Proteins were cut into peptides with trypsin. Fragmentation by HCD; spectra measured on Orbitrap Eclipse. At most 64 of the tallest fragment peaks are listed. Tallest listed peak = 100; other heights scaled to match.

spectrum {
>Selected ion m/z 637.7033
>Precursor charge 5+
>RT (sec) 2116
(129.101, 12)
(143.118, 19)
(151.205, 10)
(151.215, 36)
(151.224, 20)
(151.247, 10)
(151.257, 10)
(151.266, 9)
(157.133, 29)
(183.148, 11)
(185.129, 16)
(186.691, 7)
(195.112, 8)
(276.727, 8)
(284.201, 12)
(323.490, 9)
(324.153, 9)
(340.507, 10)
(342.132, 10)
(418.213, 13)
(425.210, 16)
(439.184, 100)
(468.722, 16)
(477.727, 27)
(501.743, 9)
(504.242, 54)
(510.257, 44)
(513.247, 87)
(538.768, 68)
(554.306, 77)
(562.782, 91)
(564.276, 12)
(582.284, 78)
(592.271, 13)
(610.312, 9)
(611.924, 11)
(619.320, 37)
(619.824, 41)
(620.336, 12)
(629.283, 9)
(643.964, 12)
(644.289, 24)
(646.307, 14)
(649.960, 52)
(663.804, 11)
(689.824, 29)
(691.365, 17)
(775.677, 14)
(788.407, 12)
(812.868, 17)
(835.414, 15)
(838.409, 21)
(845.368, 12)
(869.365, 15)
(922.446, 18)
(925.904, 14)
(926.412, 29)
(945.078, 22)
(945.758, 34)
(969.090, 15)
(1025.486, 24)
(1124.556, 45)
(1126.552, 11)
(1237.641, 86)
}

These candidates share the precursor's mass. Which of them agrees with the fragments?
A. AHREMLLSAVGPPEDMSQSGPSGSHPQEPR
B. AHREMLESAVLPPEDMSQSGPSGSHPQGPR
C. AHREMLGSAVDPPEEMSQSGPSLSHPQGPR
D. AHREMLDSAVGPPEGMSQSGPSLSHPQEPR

Option: B; peptide: AHREMLESAVLPPEDMSQSGPSGSHPQGPR. The matched b and y ions number 0 for A, 22 for B, 3 for C and 0 for D.

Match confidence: near certain
Peaks accounted for: 195.112 internal PP, 324.153 internal PPE, 340.507 y10+++, 342.132 internal PED, 418.213 y8++, 425.210 b7-H2O++, 439.184 internal PPED, 468.722 b8-H2O++, 477.727 b8++, 501.743 y10-NH3++, 504.242 b9-H2O++, 510.257 y10++, 513.247 b9++, 538.768 y11++, 554.306 y5, 562.782 b10++, 582.284 y12++, 610.312 b11-H2O++, 619.320 b11++, 619.824 b11++ 13C, 646.307 y13++, 649.960 y19+++, 689.824 y14++, 691.365 y6, 812.868 y16++, 835.414 y8, 838.409 b15++, 922.446 y9, 925.904 y18++, 926.412 y18++ 13C, 1025.486 b9, 1124.556 b10, 1237.641 b11